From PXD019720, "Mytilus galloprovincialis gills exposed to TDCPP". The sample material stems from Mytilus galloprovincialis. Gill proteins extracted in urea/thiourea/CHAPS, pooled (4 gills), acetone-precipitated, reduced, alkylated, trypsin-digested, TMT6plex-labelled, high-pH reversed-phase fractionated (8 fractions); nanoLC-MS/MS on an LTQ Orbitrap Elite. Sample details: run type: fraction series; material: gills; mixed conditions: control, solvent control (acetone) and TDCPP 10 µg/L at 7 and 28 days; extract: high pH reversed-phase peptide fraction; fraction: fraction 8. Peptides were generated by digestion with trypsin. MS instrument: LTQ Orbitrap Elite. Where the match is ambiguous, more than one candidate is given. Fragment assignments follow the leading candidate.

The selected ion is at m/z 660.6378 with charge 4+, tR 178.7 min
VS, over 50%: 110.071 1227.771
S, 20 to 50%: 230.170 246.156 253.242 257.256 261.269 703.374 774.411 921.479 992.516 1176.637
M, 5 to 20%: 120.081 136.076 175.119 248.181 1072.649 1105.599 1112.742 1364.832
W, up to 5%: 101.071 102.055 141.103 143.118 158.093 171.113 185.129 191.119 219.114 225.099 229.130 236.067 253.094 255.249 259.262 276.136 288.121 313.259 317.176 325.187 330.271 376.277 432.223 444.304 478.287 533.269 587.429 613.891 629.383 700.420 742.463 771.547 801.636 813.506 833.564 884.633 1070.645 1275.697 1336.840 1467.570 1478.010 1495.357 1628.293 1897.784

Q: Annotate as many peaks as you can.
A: 175.12 y1; 246.16 y2; 432.22 y4; 533.27 y5; 703.37 y7; 774.41 y8; 921.48 y9; 992.52 y10; 1105.60 y11; 1176.64 y12; 1275.70 y13; 587.43 b1; 771.55 b3; 884.63 b4; 1112.74 b6; 1227.77 b7; 1364.83 b8; 158.09 y1-NH3; 229.13 y2-NH3; 1336.84 a8; 143.12 internal VA-CO; 171.11 internal VA; 185.13 internal IA; 191.12 internal AF-CO; 219.11 internal AF; 225.10 internal DH-CO; 253.09 internal DH; 276.14 internal FAG; 288.12 internal TAD; 110.07 immonium H; 120.08 immonium F; 230.17 whole tag

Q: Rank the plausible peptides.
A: [TMT6plex]-K[TMT6plex]IALLDDHVALAFAGLTADAR
Estimated confidence: firm, 99%

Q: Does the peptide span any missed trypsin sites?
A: Missed after K1; count 1.

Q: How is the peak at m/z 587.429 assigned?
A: The identity of the m/z 587.429 peak is b1: the first residue (K), charge 1+.

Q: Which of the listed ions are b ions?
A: b1, b3, b4, b6, b7 and b8.